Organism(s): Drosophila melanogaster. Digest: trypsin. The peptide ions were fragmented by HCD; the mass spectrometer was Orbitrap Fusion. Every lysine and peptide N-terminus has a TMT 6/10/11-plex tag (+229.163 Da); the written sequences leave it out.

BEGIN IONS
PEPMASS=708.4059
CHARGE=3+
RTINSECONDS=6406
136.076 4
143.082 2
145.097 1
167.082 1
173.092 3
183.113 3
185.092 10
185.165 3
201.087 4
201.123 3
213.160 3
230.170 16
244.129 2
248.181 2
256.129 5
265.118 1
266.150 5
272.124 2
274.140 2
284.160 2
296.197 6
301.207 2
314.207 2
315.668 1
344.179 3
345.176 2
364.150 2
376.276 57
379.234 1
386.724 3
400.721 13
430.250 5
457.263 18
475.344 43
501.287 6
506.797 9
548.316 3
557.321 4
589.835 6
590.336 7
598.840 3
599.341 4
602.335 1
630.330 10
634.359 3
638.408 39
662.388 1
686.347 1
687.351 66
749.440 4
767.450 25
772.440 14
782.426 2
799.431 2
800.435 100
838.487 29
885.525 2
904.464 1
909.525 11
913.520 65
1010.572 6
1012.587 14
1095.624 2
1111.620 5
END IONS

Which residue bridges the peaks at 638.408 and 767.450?
The gap amounts to 129.042; the matching residue is glutamate (E) at residue mass 129.043.

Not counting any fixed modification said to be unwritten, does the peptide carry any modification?
The answer is no.

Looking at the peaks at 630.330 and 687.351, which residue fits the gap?
Gap: 57.021 | Match: glycine (G) | Residue mass: 57.021

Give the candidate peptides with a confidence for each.
AEAEGILVTTAAEYVK [99%]

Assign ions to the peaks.
136.076 [Y immonium], 143.082 [AA internal], 145.097 [TA-CO internal], 173.092 [TA internal], 183.113 [VT-H2O internal], 185.165 [LV-CO internal], 201.087 [EA internal], 201.123 [VT internal], 213.160 [LV internal], 230.170 [tag ion], 244.129 [TAA internal], 256.129 [TTA-H2O internal], 272.124 [AAE internal], 274.140 [TTA internal], 296.197 [LVT-H2O internal], 301.207 [b1], 314.207 [LVT internal], 345.176 [TTAA internal], 364.150 [AEY internal], 376.276 [y1], 430.250 [b2], 475.344 [y2], 501.287 [b3], 602.335 [a4], 630.330 [b4], 638.408 [y3], 662.388 [y10++], 687.351 [b5], 749.440 [y4-H2O], 767.450 [y4], 772.440 [a6], 782.426 [b6-H2O], 800.435 [b6], 838.487 [y5], 885.525 [a7], 909.525 [y6], 913.520 [b7], 1010.572 [y7], 1012.587 [b8], 1095.624 [b9-H2O], 1111.620 [y8]

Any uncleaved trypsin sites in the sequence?
No.

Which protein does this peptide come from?
Exosome complex exonuclease RRP44 (Dis3-RA, I1WYH0), residues 213 to 228; it is shared, with other genes numbering 1.

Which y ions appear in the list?
y1, y2, y3, y4, y5, y6, y7, y8 and y10.